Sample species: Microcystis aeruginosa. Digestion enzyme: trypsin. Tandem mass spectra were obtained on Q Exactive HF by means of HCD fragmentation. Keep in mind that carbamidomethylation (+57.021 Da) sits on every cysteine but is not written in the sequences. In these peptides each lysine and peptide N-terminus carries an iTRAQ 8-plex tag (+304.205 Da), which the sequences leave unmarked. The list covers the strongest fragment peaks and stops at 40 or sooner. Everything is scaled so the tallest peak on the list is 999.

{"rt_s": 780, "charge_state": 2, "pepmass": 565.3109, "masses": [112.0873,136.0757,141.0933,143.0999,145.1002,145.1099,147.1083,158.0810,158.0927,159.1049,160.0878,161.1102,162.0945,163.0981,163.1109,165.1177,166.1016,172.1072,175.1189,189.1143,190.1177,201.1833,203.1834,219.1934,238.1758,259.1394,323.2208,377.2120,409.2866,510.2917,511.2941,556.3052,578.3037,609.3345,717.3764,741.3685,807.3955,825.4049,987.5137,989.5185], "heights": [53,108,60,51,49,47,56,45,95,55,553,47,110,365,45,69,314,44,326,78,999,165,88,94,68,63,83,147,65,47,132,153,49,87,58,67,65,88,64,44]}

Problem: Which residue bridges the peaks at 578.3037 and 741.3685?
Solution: The separation is 163.0648, consistent with tyrosine (Y) at residue mass 163.0633.

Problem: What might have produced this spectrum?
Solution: SEGYLTR
Certainty: fairly confident

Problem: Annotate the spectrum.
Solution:
175.1189 y1
556.3052 parent-H2O²⁺
136.0757 immonium Y
158.0927 y1-NH3
609.3345 y5
741.3685 b4
259.1394 y2-NH3
112.0873 immonium R-NH3
578.3037 b3

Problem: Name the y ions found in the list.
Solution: y1 and y5.

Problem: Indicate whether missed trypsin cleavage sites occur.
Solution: Zero missed sites.

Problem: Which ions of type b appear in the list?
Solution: b3 and b4.

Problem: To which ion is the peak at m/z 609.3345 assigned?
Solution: The peak at m/z 609.3345 comes from y5, that is, the last 5 residues (GYLTR), charge 1+.